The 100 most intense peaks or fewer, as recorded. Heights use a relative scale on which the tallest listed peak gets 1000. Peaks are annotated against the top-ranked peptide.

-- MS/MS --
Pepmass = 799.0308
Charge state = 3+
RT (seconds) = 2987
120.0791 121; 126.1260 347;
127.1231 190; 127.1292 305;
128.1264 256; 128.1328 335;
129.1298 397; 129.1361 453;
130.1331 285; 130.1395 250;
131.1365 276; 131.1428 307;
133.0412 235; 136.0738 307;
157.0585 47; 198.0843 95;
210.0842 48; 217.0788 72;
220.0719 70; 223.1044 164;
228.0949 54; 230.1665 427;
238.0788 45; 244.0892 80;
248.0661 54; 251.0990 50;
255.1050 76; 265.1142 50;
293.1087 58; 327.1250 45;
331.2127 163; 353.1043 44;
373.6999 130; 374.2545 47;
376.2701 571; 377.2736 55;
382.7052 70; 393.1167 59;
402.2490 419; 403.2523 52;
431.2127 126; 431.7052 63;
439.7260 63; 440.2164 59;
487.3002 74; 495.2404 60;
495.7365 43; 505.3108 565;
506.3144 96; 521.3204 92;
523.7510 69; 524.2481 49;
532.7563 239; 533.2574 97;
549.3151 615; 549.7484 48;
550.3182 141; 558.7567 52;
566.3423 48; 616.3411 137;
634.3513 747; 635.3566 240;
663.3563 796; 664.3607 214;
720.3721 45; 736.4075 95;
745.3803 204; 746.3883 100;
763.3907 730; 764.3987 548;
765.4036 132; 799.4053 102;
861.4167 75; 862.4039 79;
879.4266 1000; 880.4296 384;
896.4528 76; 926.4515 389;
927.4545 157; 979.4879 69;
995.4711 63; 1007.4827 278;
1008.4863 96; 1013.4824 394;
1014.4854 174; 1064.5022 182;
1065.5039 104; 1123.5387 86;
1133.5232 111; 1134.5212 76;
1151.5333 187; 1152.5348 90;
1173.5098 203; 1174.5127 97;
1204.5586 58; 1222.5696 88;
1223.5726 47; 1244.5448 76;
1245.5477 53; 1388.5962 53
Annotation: 879.4266 b6, 663.3563 b4, 634.3513 y3, 763.3907 y4, 549.3151 b3, 376.2701 y1, 505.3108 y2, 764.3987 y4 M+1, 129.1361 tag reporter, 230.1665 intact tag, 402.2490 b2, 129.1298 tag reporter, 1013.4824 y6, 926.4515 y5, 880.4296 b6 M+1, 126.1260 tag reporter, 128.1328 tag reporter, 131.1428 tag reporter, 136.0738 Imm-Y, 127.1292 tag reporter, 130.1331 tag reporter, 1007.4827 b7, 131.1365 tag reporter, 128.1264 tag reporter, 130.1395 tag reporter, 635.3566 a4, 133.0412 Imm-C(cam), 664.3607 b4 M+1, 745.3803 y4-H2O, 1173.5098 y7, 127.1231 tag reporter, 1151.5333 b9, 1064.5022 b8, 1014.4854 y6 M+1, 223.1044 internal SY-CO, 331.2127 b1, 927.4545 y5 M+1, 550.3182 b3 M+1, 616.3411 y3-H2O, 765.4036 y4 M+2, 120.0791 Imm-F, 1133.5232 b9-H2O, 1065.5039 b8 M+1, 746.3883 y4-H2O M+1, 1174.5127 y7 M+1, 506.3144 y2 M+1, 1008.4863 b7 M+1, 521.3204 a3, 1152.5348 b9 M+1, 1222.5696 b10, 1123.5387 a9, 244.0892 internal DQ, 862.4039 b6-NH3, 1244.5448 y8, 1134.5212 b9-H2O M+1, 861.4167 b6-H2O, 487.3002 y2-H2O, 217.0788 internal TD, 220.0719 internal C(+57.02)S-CO, 979.4879 a7, 995.4711 y6-H2O, 1204.5586 b10-H2O, 293.1087 internal YE, 377.2736 y1 M+1, 248.0661 internal C(+57.02)S, 1388.5962 y10, 1245.5477 y8 M+1, 403.2523 b2 M+1, 265.1142 internal YE-CO, 251.0990 internal SY, 374.2545 a2, 1223.5726 b10 M+1
Peptide: (+229.16)-TAFNTDQGSAC(+57.02)SYEEEK(+229.16)
Reliability: 0.99
Modifications: a TMT 6/10/11-plex tag on the N-terminus, carbamidomethylation on C11 and a TMT 6/10/11-plex tag on K17 | Elemental formula: C95[13C]8H157N23[15N]2O38S | Calculated mass: 2394.1051 Da | Precursor error: -14.4 ppm | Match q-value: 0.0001 | Residues whose order the peaks leave open: T5-D6

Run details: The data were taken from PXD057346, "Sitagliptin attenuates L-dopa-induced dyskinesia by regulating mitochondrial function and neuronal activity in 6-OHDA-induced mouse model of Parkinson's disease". Source species: Mus musculus. Recorded for this sample: run type: fraction series; material: striatum; mixed conditions: vehicle + L-dopa and sitagliptin + L-dopa; fraction: fraction 01. Digestion of the proteins employed trypsin. Note that the data were acquired on Orbitrap Exploris 240 with HCD fragmentation.